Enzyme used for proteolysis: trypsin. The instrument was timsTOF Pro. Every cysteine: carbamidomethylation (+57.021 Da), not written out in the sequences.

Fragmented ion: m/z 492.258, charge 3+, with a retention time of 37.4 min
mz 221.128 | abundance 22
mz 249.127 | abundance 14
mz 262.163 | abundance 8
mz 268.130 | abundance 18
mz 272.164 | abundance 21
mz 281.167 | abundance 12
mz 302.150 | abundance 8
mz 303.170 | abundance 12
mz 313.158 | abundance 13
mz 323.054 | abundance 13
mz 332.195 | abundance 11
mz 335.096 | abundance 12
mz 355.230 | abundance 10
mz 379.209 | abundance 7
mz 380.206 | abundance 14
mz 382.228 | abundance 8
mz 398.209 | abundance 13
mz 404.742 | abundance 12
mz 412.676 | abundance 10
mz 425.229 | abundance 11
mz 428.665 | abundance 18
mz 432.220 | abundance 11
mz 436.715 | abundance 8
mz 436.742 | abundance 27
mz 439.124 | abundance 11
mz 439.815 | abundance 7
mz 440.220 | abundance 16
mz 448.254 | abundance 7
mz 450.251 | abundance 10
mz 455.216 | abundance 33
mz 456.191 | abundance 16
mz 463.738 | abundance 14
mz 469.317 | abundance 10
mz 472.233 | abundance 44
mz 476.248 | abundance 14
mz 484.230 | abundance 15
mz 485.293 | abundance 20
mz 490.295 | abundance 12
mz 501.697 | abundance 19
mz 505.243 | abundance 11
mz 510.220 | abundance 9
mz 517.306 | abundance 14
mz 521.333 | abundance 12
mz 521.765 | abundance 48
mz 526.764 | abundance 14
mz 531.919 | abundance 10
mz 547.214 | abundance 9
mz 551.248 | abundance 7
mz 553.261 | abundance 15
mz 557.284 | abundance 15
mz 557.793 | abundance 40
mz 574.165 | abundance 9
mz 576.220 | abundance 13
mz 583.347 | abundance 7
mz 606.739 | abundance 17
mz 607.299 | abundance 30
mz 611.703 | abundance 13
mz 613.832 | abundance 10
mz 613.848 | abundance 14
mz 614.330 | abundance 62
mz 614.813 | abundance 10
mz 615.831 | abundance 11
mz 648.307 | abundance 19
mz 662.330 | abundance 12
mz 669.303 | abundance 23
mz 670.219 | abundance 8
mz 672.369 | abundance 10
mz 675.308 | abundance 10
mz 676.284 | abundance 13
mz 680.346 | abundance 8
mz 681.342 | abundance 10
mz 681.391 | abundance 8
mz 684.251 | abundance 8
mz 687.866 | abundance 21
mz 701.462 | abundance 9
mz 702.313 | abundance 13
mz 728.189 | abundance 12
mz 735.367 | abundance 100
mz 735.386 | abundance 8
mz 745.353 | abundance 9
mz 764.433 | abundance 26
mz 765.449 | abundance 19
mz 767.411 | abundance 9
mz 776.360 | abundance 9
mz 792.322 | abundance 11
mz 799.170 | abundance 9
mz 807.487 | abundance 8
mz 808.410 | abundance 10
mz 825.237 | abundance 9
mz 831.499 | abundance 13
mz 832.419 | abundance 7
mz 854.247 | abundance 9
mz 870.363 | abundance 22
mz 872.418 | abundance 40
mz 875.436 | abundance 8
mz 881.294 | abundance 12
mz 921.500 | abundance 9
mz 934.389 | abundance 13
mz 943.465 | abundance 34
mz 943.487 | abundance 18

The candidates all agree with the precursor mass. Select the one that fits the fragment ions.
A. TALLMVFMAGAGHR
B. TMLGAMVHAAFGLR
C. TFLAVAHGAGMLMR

Which one? C, TFLAVAHGAGMLMR. b and y ion matches: 0 for A, 0 for B and 10 for C.

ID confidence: 99%
Identified fragments: y7+ (735.367); y10++ (521.765); y9++ (472.233); y8+ (872.418); y9+ (943.465); y5+ (607.299); a2+ (221.128); y11++ (557.284); b2+ (249.127); internal-FLA (332.195); y12++ (613.832); internal-GML (302.150); y8++ (436.715); internal-AVAH (379.209)